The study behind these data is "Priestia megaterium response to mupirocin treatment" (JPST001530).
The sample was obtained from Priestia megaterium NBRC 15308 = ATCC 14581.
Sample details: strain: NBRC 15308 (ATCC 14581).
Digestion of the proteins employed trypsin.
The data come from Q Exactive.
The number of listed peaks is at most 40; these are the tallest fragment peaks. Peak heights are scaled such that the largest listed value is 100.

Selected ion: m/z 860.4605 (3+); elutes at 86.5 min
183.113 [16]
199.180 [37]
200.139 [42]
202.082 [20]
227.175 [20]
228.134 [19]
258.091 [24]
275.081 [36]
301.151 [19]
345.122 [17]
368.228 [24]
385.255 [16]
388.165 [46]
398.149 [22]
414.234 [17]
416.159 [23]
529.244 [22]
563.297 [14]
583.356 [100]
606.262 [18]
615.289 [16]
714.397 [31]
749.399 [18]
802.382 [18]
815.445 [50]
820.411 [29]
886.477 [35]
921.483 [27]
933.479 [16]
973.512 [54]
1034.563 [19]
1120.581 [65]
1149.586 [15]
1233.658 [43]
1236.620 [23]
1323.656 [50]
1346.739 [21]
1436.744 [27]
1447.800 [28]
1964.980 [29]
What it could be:
  ILSNVPENHQTLLFSATMPTPIR (confident, 99%)
Mods: none; Elemental formula: C115H187N31O34S; Theoretical neutral mass: 2578.3577 Da; Error: +0.7 ppm; Explained intensity: 51%; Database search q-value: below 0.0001; Precursor neutral mass: 2578.360 Da
Annotation: 199.180 = a2; 202.082 = internal SN; 227.175 = b2; 301.151 = internal SNV; 368.228 = y3-NH3; 385.255 = y3; 414.234 = internal LSNV; 583.356 = y5; 606.262 = internal PENHQ; 714.397 = y6; 815.445 = y7; 886.477 = y8; 973.512 = y9; 1120.581 = y10; 1233.658 = y11; 1346.739 = y12; 1447.800 = y13